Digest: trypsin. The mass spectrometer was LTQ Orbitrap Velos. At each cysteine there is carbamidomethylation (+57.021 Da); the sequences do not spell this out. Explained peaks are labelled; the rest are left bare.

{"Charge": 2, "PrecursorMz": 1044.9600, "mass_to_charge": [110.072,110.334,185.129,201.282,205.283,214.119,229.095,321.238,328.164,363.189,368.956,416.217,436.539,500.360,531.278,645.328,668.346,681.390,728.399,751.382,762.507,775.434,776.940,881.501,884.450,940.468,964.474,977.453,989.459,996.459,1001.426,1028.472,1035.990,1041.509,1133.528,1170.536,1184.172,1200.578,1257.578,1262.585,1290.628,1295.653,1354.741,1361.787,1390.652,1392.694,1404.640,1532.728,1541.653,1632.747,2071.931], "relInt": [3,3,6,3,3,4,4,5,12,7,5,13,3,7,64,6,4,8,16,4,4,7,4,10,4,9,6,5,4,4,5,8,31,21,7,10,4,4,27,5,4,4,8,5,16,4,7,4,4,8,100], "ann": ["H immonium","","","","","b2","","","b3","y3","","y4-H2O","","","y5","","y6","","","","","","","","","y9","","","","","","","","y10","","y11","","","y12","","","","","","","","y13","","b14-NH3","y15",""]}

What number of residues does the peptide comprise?
Length: 19 residues.

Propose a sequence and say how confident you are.
VNNENNFSETGSQHPASEK
Chance of being right: 0.99

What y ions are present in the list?
y3, y5, y6, y9, y10, y11, y12, y13 and y15.

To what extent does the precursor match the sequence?
Referenced to the computed m/z of 1044.9645, the error is -4.3 ppm.

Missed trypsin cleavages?
Zero missed sites.